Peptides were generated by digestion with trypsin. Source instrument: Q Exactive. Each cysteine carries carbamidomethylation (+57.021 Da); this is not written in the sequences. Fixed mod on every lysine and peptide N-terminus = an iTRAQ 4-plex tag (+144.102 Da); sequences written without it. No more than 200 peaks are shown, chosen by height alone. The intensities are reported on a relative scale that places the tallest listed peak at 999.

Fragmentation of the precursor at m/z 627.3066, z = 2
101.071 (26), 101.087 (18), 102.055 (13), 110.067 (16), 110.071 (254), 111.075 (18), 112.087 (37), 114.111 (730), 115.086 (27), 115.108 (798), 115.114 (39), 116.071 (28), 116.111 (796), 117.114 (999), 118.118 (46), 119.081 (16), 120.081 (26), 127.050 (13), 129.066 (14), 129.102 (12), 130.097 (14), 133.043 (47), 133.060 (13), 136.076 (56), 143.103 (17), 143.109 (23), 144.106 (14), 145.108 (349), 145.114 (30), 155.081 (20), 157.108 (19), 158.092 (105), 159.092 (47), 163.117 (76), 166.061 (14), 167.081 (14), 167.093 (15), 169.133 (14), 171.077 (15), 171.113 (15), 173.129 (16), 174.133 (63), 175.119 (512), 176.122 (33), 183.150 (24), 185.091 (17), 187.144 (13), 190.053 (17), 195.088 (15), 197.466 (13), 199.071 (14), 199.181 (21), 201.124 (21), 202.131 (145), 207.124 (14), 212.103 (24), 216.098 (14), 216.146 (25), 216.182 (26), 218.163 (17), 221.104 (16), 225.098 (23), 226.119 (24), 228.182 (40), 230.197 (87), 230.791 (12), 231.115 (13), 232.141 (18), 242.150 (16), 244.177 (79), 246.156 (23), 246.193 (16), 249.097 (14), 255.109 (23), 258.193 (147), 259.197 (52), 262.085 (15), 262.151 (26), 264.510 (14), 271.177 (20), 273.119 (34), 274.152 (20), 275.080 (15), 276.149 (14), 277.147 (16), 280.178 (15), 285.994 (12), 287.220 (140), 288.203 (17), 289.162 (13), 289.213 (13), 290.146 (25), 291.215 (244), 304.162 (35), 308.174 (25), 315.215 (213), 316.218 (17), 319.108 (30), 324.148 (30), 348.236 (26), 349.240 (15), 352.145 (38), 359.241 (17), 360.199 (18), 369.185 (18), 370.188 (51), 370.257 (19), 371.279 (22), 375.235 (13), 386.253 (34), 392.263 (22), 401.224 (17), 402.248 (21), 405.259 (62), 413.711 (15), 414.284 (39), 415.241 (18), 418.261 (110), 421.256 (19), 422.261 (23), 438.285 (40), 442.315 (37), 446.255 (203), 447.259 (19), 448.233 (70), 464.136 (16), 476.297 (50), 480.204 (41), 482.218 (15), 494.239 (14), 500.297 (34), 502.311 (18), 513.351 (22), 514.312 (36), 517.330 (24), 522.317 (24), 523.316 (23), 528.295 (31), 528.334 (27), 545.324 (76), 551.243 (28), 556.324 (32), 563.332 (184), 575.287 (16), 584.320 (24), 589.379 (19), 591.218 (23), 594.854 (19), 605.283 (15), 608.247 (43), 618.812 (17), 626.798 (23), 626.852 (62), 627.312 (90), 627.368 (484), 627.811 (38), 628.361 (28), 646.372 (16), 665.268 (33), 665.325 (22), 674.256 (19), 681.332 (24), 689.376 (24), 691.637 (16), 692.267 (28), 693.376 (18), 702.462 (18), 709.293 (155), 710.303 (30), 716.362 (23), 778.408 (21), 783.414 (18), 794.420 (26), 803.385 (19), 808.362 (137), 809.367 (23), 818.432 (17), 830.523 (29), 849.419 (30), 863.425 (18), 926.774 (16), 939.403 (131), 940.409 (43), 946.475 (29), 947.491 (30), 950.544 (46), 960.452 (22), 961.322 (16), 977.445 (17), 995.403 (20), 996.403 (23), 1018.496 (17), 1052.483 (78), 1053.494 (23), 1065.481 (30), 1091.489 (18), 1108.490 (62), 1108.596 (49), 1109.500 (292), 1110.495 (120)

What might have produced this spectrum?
{"GLMVTCGTDR": "very high"}

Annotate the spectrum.
112.087 R-NH3 immonium; 114.111 tag reporter; 115.108 tag reporter; 115.114 tag reporter; 116.111 tag reporter; 117.114 tag reporter; 118.118 tag reporter+i; 133.043 C(cam) immonium; 145.108 whole tag; 157.108 y1-H2O; 158.092 y1-NH3; 175.119 y1; 176.122 y1+i; 202.131 b1; 273.119 y2-NH3; 287.220 a2; 290.146 y2; 315.215 b2; 316.218 b2+i; 319.108 internal-TCG; 418.261 a3; 446.255 b3; 447.259 b3+i; 517.330 a4; 545.324 b4; 591.218 y5-NH3; 608.247 y5; 627.312 precursor(2+); 627.811 precursor(2+)+i; 646.372 b5; 692.267 y6-NH3; 709.293 y6; 710.303 y6+i; 808.362 y7; 809.367 y7+i; 863.425 b7; 939.403 y8; 940.409 y8+i; 1052.483 y9; 1053.494 y9+i